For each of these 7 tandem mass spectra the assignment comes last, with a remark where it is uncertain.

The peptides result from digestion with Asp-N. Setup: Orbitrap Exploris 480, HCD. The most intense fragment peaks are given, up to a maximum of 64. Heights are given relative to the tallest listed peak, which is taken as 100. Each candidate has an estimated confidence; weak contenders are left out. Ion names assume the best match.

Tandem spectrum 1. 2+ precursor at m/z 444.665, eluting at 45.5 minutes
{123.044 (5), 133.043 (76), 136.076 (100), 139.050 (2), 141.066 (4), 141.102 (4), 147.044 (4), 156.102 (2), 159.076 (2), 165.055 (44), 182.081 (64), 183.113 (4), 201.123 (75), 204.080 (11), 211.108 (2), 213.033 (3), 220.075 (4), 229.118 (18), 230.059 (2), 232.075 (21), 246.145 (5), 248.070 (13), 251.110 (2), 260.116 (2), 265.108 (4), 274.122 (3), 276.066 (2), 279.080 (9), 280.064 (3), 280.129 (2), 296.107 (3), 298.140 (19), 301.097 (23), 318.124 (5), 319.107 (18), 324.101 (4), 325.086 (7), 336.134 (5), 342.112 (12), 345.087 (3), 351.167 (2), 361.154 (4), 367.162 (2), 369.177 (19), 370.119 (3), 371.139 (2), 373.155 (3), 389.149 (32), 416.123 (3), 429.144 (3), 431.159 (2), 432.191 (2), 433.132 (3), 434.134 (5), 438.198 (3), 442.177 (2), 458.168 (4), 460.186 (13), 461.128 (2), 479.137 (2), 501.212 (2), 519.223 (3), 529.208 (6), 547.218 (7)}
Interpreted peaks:
* 182.08 = y1
* 342.11 = y2
* 429.14 = y3
* 229.12 = b2
* 389.15 = b3
* 460.19 = b4
* 547.22 = b5
* 324.10 = y2-H2O
* 211.11 = b2-H2O
* 371.14 = b3-H2O
* 442.18 = b4-H2O
* 529.21 = b5-H2O
* 201.12 = a2
* 361.15 = a3
* 432.19 = a4
* 519.22 = a5
* 141.07 = internal AS-H2O
* 159.08 = internal AS
* 204.08 = internal C(cam)A-CO
* 220.08 = internal SC(cam)-CO
* 230.06 = internal SC(cam)-H2O
* 232.08 = internal C(cam)A
* 248.07 = internal SC(cam)
* 274.12 = internal LC(cam)
* 301.10 = internal C(cam)AS-H2O
* 319.11 = internal C(cam)AS
* 479.14 = internal C(cam)ASC(cam)
* 133.04 = immonium C(cam)
* 136.08 = immonium Y
Possible identities:
  DLC(cam)ASC(cam)Y, probability 99%
Backbone bonds with an ion: 5 of 6 | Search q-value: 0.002 | Precursor neutral mass: 887.315 Da

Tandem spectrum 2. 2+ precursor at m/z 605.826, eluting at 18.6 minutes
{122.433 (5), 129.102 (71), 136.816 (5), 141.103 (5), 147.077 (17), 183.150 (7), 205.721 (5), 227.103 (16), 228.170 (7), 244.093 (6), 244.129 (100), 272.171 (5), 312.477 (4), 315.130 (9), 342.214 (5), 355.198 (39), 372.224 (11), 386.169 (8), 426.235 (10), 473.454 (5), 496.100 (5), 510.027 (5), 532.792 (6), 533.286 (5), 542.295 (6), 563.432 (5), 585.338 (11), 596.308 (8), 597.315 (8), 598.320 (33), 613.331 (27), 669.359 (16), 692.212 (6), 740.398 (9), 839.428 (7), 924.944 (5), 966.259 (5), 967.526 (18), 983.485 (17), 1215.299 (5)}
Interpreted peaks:
* 147.08 = y1
* 244.13 = y2
* 372.22 = y3
* 598.32 = y5
* 669.36 = y6
* 740.40 = y7
* 983.49 = y9
* 228.17 = b2
* 342.21 = b3
* 542.30 = b5
* 613.33 = b6
* 839.43 = b8
* 967.53 = b9
* 532.79 = b10^2+
* 227.10 = y2-NH3
* 355.20 = y3-NH3
* 596.31 = b6-NH3
* 585.34 = a6
* 597.32 = precursor-NH3^2+
* 244.09 = internal NE
* 315.13 = internal NEA
* 386.17 = internal NEAA
* 426.24 = internal APEK
Possible identities:
  KVNEAAPEKPQ, probability 99%
Backbone bonds with an ion: 8 of 10 | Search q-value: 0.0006 | Precursor neutral mass: 1209.637 Da

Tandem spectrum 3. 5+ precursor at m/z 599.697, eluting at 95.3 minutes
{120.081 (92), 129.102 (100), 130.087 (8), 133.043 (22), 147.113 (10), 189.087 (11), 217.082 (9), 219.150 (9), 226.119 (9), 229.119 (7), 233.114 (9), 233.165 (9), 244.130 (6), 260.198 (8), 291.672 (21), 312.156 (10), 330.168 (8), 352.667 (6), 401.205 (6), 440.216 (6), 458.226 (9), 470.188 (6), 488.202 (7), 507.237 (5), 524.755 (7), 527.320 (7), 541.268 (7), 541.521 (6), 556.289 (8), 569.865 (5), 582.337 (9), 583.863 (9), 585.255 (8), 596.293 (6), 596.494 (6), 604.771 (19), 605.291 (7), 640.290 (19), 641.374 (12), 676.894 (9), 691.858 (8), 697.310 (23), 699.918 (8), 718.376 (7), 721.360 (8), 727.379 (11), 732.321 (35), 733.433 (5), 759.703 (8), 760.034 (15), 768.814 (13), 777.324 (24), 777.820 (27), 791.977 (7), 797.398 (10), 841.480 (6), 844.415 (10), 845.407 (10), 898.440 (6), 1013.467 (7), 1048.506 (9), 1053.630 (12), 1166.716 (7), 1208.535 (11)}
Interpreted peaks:
* 147.11 = y1
* 260.20 = y2
* 582.34 = y5
* 291.67 = y5^2+
* 898.44 = y8
* 458.23 = b4
* 605.29 = b5
* 718.38 = b6
* 129.10 = y1-H2O
* 130.09 = y1-NH3
* 440.22 = b4-H2O
* 120.08 = immonium F
* 133.04 = immonium C(cam)
Possible identities:
  DDKVFLDC(cam)FC(cam)KIAAGIKNNSN(deam)GHQLK at M+1, probability 85%
  DDKVFLDC(cam)FC(cam)KIAAGIKNN(deam)SNGHQLK at M+1, probability 5%
Backbone bonds with an ion: 7 of 25 | Precursor neutral mass: 2993.449 Da (M+1 peak)

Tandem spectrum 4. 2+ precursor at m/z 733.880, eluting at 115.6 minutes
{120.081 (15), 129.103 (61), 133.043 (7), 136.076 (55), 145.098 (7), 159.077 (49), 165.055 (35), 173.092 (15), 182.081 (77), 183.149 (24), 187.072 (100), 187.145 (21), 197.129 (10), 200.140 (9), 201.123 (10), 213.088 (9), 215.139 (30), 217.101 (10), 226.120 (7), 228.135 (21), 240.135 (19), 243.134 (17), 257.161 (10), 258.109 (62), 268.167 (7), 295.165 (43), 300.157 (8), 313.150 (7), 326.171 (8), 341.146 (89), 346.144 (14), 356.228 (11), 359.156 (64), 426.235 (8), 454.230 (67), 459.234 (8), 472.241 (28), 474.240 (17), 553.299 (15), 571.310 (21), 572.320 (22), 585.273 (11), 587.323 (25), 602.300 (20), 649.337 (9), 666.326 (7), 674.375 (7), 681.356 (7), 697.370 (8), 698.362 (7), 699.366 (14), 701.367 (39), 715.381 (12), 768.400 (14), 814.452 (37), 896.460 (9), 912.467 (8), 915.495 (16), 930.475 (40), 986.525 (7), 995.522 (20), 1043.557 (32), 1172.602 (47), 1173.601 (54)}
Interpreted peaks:
* 182.08 = y1
* 295.17 = y2
* 768.40 = y6
* 896.46 = y7
* 995.52 = y8
* 187.07 = b2
* 258.11 = b3
* 359.16 = b4
* 472.24 = b5
* 571.31 = b6
* 699.37 = b7
* 930.48 = b9
* 1043.56 = b10
* 1172.60 = b11
* 341.15 = b4-H2O
* 454.23 = b5-H2O
* 553.30 = b6-H2O
* 681.36 = b7-H2O
* 912.47 = b9-H2O
* 159.08 = a2
* 145.10 = internal AT-CO
* 173.09 = internal AT
* 187.15 = internal TI-CO
* 197.13 = internal TI-H2O
* 200.14 = internal VQ-CO
* 215.14 = internal TI
* 217.10 = internal CL
* 228.14 = internal VQ
* 243.13 = internal LE
* 257.16 = internal QK
* 346.14 = internal CLE
* 356.23 = internal VQK
* 474.24 = internal KCLE
* 136.08 = immonium Y
* 1173.60 = b11 M+1
Possible identities:
  DAATIVQKCLEIY, probability 99%
Backbone bonds with an ion: 10 of 12 | Precursor neutral mass: 1465.745 Da

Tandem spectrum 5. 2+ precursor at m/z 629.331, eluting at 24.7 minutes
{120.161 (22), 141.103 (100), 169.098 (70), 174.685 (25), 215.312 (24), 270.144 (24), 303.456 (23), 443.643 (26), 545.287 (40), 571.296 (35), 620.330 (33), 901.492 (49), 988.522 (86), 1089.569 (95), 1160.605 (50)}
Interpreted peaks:
* 901.49 = y8
* 988.52 = y9
* 1089.57 = y10
* 545.29 = y10^2+
* 1160.61 = y11
* 169.10 = b2
* 270.14 = b3
* 141.10 = a2
* 620.33 = precursor-H2O^2+
Possible identities:
  PATSGDNNRKVV, probability 90%
Backbone bonds with an ion: 4 of 11 | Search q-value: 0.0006 | Precursor neutral mass: 1256.647 Da

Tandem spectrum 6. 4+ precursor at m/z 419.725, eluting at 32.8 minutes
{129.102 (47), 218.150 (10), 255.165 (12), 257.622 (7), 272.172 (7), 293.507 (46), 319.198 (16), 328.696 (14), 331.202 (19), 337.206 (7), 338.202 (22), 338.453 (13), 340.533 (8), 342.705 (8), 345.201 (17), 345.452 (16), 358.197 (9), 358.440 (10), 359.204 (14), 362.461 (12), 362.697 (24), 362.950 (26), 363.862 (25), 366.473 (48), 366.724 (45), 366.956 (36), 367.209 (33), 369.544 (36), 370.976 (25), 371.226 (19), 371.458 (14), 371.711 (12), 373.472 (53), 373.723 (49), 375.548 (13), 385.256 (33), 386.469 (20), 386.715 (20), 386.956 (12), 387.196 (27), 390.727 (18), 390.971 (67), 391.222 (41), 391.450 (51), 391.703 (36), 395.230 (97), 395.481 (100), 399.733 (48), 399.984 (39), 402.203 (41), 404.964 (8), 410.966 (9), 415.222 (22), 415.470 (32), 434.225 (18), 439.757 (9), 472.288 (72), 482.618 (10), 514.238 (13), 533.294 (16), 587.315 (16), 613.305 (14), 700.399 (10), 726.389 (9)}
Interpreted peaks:
* 385.26 = y3
* 472.29 = y4
* 587.32 = y5
* 700.40 = y6
* 390.97 = y12^4+
* 363.86 = b8^3+
* 402.20 = b9^3+
* 439.76 = b7-H3PO4^2+
* 395.23 = precursor-H3PO4^4+
* 415.22 = precursor-H2O^4+
* 415.47 = precursor-NH3^4+
* 391.22 = y12^4+ M+1
* 395.48 = precursor-H3PO4^4+ M+1
Possible identities:
  DKRPRRS(ph)LDSPRL, probability 70%
Precursor neutral mass: 1674.871 Da

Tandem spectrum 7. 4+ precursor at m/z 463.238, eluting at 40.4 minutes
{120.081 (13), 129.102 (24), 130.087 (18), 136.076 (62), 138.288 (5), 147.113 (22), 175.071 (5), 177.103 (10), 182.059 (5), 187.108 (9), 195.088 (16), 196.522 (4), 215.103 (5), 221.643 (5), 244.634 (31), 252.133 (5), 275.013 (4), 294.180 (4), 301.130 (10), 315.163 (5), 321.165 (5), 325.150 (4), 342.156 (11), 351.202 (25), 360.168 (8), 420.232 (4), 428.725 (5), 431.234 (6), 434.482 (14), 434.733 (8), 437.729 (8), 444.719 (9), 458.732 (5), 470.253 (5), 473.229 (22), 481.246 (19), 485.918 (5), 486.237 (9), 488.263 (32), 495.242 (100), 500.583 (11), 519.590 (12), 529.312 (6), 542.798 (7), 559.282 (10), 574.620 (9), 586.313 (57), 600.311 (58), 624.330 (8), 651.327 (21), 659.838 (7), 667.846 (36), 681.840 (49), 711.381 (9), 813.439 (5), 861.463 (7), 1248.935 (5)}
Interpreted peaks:
* 147.11 = y1
* 294.18 = y2
* 351.20 = y3
* 488.26 = y4
* 244.63 = y4^2+
* 651.33 = y5
* 861.46 = y7
* 431.23 = y7^2+
* 434.48 = y15^4+
* 444.72 = b8^2+
* 495.24 = b9^2+
* 600.31 = b11^2+
* 681.84 = b12^2+
* 500.58 = b13^3+
* 519.59 = b14^3+
* 129.10 = y1-H2O
* 130.09 = y1-NH3
* 470.25 = y4-H2O
* 559.28 = y10-NH3^2+
* 486.24 = b9-H2O^2+
* 175.07 = a2
* 458.73 = precursor-H2O^4+
* 195.09 = internal HG
* 301.13 = internal YH
* 342.16 = internal HGF
* 120.08 = immonium F
* 136.08 = immonium Y
* 434.73 = y15^4+ M+1
Possible identities:
  DSNSRRATTPLYHGFK, probability 90%
Backbone bonds with an ion: 8 of 15 | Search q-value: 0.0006 | Precursor neutral mass: 1848.923 Da